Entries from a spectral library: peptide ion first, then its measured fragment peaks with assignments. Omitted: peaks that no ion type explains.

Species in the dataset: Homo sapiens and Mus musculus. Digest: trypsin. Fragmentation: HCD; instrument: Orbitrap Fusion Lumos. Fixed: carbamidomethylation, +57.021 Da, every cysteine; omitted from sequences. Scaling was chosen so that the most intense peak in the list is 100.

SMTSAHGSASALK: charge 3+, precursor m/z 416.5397
pico 147.113 intens. 46 [y1]
pico 191.085 intens. 100 [a2]
pico 219.080 intens. 17 [b2]
pico 260.197 intens. 20 [y2]
pico 385.712 intens. 80 [y8++]
pico 397.183 intens. 15 [internal TSAH]
pico 421.231 intens. 28 [y9++]
pico 464.747 intens. 33 [y10++]
pico 506.265 intens. 13 [y11-H2O++]
pico 515.270 intens. 94 [y11++]
pico 571.786 intens. 10 [y12-H2O++]
pico 576.336 intens. 13 [y6]
pico 580.791 intens. 9 [y12++]
pico 624.311 intens. 10 [parent++]
pico 633.357 intens. 86 [y7]
pico 770.417 intens. 30 [y8]
pico 841.453 intens. 14 [y9]
Chance of being right: 99%

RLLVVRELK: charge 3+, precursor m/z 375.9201
pico 147.113 intens. 27 [y1]
pico 242.198 intens. 5 [a2]
pico 260.197 intens. 16 [y2]
pico 270.192 intens. 20 [b2]
pico 355.282 intens. 9 [a3]
pico 360.748 intens. 4 [b6-NH3++]
pico 369.261 intens. 43 [b6++]
pico 383.276 intens. 46 [b3]
pico 425.268 intens. 6 [b7-NH3++]
pico 433.782 intens. 100 [b7++]
pico 454.350 intens. 9 [a4]
pico 482.345 intens. 23 [b4]
pico 490.324 intens. 33 [b8++]
pico 528.315 intens. 9 [y4-NH3]
pico 545.340 intens. 7 [y4]
pico 581.413 intens. 8 [b5]
pico 626.398 intens. 6 [y5-H2O]
pico 627.382 intens. 15 [y5-NH3]
pico 644.408 intens. 17 [y5]
pico 720.488 intens. 4 [b6-NH3]
pico 743.476 intens. 7 [y6]
pico 849.526 intens. 4 [b7-NH3]
Chance of being right: 99%

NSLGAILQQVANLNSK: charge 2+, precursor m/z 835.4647
pico 202.082 intens. 18 [b2]
pico 242.150 intens. 13 [internal LQ]
pico 297.156 intens. 16 [b3-H2O]
pico 315.166 intens. 24 [b3]
pico 348.188 intens. 21 [y3]
pico 372.188 intens. 15 [b4]
pico 425.215 intens. 14 [b5-H2O]
pico 426.198 intens. 20 [b5-NH3]
pico 443.225 intens. 29 [b5]
pico 461.272 intens. 12 [y4]
pico 539.283 intens. 14 [b6-NH3]
pico 556.309 intens. 20 [b6]
pico 575.315 intens. 25 [y5]
pico 646.352 intens. 42 [y6]
pico 652.367 intens. 10 [b7-NH3]
pico 745.420 intens. 30 [y7]
pico 856.454 intens. 16 [y8-NH3]
pico 873.478 intens. 30 [y8]
pico 984.511 intens. 31 [y9-NH3]
pico 1001.537 intens. 51 [y9]
pico 1097.593 intens. 11 [y10-NH3]
pico 1114.621 intens. 100 [y10]
pico 1227.706 intens. 48 [y11]
pico 1298.741 intens. 15 [y12]
pico 1355.763 intens. 54 [y13]
Chance of being right: 99%